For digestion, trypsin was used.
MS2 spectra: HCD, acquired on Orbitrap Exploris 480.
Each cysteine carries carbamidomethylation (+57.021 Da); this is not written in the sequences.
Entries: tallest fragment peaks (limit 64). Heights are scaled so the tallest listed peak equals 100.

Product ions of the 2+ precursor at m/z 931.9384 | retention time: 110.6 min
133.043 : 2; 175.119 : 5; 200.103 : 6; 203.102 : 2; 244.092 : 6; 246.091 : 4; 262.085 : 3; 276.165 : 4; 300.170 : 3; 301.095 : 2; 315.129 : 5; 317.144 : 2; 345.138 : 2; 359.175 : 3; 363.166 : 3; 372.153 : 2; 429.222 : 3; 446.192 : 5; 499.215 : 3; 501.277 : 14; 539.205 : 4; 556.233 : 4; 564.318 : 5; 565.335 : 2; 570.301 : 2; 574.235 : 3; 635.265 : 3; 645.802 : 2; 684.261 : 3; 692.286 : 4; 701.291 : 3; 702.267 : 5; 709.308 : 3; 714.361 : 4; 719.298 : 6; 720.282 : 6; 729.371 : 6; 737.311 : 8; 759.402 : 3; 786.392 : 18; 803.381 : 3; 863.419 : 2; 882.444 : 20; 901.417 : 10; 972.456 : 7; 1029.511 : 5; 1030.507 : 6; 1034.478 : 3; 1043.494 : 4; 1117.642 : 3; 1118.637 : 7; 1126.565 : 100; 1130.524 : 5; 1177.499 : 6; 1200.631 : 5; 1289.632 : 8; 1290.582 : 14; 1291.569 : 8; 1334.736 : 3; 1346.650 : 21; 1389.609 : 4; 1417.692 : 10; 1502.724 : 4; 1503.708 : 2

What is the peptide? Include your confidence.
- TTNEAGYPFPAGSFFTR (high)

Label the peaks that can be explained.
y1 175.12, b2 203.10, NE internal 244.09, y2 276.17, NEA internal 315.13, b3 317.14, TNE internal 345.14, AGSF internal 363.17, NEAG internal 372.15, b4 446.19, b5-H2O 499.22, b6-H2O 556.23, y4 570.30, y6 714.36, b7-H2O 719.30, b7-NH3 720.28, b7 737.31, y8 882.44, y9 1029.51, y9 isotope 1030.51, y10 1126.57, y11 1289.63, y12 1346.65, y13 1417.69
Likely also present: NM(ox)ITGAAQMDGAILVCSAADGPMPQTR, charge 3, m/z 931.43; its peaks: b2 262.09, y4 501.28, y6 729.37, y7 786.39, y8 901.42, y9 972.46, y10 1043.49, y11 1130.52, b12 1177.50, b13 1290.58, b15 1502.72